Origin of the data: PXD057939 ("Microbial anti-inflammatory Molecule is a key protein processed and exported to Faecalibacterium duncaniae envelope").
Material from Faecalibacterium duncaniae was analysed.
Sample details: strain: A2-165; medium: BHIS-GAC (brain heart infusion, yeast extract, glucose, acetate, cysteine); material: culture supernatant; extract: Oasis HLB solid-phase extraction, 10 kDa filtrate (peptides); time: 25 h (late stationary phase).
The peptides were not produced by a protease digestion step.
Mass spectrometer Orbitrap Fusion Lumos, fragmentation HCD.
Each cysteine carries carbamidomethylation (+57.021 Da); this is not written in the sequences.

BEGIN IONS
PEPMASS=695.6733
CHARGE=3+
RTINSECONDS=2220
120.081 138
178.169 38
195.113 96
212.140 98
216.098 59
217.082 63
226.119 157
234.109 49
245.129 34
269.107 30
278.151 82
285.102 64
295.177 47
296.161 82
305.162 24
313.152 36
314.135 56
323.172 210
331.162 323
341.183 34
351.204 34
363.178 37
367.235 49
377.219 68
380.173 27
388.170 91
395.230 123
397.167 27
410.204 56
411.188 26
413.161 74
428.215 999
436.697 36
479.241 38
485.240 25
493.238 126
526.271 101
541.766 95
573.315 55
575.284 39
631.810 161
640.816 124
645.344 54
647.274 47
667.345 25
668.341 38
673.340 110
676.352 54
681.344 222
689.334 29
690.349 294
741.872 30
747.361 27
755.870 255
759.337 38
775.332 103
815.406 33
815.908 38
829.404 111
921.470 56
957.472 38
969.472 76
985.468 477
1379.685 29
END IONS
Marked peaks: y4 = 428.215, b8 = 985.468, y3 = 331.162, b12²⁺ = 690.349, b13²⁺ = 755.870, b12-H2O²⁺ = 681.344, PPQ internal = 323.172, b11-H2O²⁺ = 631.810, QP internal = 226.119, imm(F) = 120.081, b8²⁺ = 493.238, b11²⁺ = 640.816, PPTV internal = 395.230, b14²⁺ = 829.404, PPTVMF internal = 673.340, b6 = 775.332, PPTVM internal = 526.271, PP internal = 195.113, b9²⁺ = 541.766, b6²⁺ = 388.170, PPT internal = 296.161, PPT-H2O internal = 278.151, b3 = 413.161, b2 = 285.102, y2-NH3 = 217.082, y2-H2O = 216.098, y3-NH3 = 314.135, b8-CH4SO = 921.470, y4-H2O = 410.204, PHQPL internal = 573.315, y2 = 234.109, b5 = 647.274, y5 = 575.284, a8 = 957.472, HQP internal = 363.178, y3-H2O = 313.152, b7²⁺ = 436.697, FP internal = 245.129, b12 = 1379.685, b13-NH3²⁺ = 747.361, y4-NH3 = 411.188
Match: M(ox)HQPHQPLPPTVMFPPQS
Match confidence: high, 98%
Other contenders: none
PTMs: oxidation on M1
Share of listed intensity explained: 85%
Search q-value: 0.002
From protein: Beta-casein (CSN2, P02666)
Location: 159-176
Measured neutral mass: 2083.998 Da
Stretches of unproven order: M1-H2, P4-H5, P10-T11, Q17-S18